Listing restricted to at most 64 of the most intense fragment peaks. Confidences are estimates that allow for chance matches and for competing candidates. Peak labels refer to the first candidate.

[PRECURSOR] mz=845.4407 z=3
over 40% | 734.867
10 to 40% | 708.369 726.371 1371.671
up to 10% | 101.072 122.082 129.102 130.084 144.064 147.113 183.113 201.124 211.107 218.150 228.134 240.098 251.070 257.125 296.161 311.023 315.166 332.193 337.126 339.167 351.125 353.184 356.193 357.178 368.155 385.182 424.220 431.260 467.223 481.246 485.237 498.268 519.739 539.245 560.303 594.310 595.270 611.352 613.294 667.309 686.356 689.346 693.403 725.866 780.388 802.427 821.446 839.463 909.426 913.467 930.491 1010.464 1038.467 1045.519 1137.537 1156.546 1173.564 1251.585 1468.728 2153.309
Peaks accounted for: 101.072 Q immonium, 129.102 y1-H2O, 130.084 y1-NH3, 147.113 y1, 201.124 a2, 211.107 b2-H2O, 218.150 y2, 228.134 internal-VQ, 257.125 internal-QQ, 296.161 internal-PPT, 315.166 y3-NH3, 332.193 y3, 339.167 b3-H2O, 356.193 internal-VQQ, 357.178 b3, 385.182 internal-QQQ, 424.220 internal-PPTQ, 431.260 y4, 467.223 b4-H2O, 485.237 b4, 498.268 internal-QQQL, 539.245 internal-PPTQD, 560.303 y5, 613.294 b5, 667.309 internal-PPTQDQ, 689.346 y6, 708.369 b6-H2O, 725.866 y13-H2O 2+, 726.371 b6, 734.867 y13 2+, 802.427 y7, 821.446 b7-H2O, 839.463 b7, 913.467 y8-NH3, 930.491 y8, 1045.519 y9, 1156.546 y10-NH3, 1173.564 y10, 1371.671 y12, 1468.728 y13
Best hit: EVQQQLILNPPTQDQIEEVNAK
Confidence: 0.99
PTMs: none
Formula: C109H180N30O39
Calculated monoisotopic mass: 2533.3024 Da
Precursor error: -0.8 ppm
Bonds covered: 17 of 21
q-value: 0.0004
Protein match: chorismate synthase (GSPATT00016892001, A0DHI8)
Protein's organism: Paramecium tetraurelia
Order not shown by the fragments: E1-Q3, L8-N9, P11-T12

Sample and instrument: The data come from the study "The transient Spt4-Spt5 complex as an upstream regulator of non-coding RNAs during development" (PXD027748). The sample comes from Paramecium tetraurelia. Anti-FLAG M2 agarose immunoprecipitation from whole-cell lysates, glycine or 3xFLAG peptide elution; TCEP reduction, MMTS blocking, trypsin digestion; nanoACQUITY RP-18 nano-LC, 160 min ACN gradient, Q Exactive data-dependent MS/MS. Recorded for this sample: material: whole-cell extract; time: beginning of sexual cycle (meiosis); medium: WGP medium, then starved; extract: anti-FLAG immunoprecipitate. Digested with trypsin. Instrument | Q Exactive.